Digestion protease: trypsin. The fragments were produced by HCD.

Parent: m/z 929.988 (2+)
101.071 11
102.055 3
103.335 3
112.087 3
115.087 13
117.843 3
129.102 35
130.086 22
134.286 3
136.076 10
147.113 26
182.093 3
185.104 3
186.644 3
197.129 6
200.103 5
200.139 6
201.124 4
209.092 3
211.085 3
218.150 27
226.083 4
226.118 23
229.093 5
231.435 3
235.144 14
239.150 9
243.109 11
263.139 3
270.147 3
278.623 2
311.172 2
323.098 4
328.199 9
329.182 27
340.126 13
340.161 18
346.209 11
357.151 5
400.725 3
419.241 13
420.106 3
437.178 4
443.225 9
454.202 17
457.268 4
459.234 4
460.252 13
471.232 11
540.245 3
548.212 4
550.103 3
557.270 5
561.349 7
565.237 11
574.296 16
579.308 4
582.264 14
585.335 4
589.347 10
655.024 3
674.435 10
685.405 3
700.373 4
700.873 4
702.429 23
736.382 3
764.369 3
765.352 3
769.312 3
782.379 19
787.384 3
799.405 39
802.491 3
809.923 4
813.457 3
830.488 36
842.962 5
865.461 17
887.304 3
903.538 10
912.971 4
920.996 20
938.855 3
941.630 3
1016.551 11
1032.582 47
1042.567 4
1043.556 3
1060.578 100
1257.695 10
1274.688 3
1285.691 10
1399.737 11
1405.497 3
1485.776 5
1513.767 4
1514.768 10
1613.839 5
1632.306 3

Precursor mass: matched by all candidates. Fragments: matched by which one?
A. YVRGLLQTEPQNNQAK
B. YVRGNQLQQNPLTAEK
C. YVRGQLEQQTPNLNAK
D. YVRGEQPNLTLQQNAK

Final answer: A, YVRGLLQTEPQNNQAK.

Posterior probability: 0.90
Peak annotations: 101.071 [imm(Q)] | 102.055 [imm(E)] | 112.087 [imm(R-NH3)] | 129.102 [y1-H2O] | 130.086 [y1-NH3] | 136.076 [imm(Y)] | 147.113 [y1] | 200.103 [int(QA)] | 200.139 [y2-H2O] | 201.124 [y2-NH3] | 218.150 [y2] | 226.118 [int(PQ)] | 229.093 [int(NN)] | 235.144 [a2] | 243.109 [int(QN)] | 263.139 [b2] | 328.199 [y3-H2O] | 329.182 [y3-NH3] | 340.161 [int(PQN)] | 346.209 [y3] | 357.151 [int(QNN)] | 419.241 [b3] | 443.225 [y4-NH3] | 454.202 [int(PQNN)] | 457.268 [b8-H2O++] | 459.234 [b4-NH3] | 460.252 [y4] | 557.270 [y5-NH3] | 561.349 [a5] | 574.296 [y5] | 582.264 [int(PQNNQ)] | 589.347 [b5] | 674.435 [a6] | 685.405 [b6-NH3] | 700.373 [b12++] | 700.873 [b12++ isotope] | 702.429 [b6] | 782.379 [y7-NH3] | 799.405 [y7] | 802.491 [a7] | 813.457 [b7-NH3] | 830.488 [b7] | 920.996 [prec-H2O++] | 1032.582 [a9] | 1042.567 [b9-H2O] | 1043.556 [b9-NH3] | 1060.578 [b9] | 1257.695 [a11] | 1285.691 [b11] | 1399.737 [b12] | 1485.776 [a13] | 1513.767 [b13]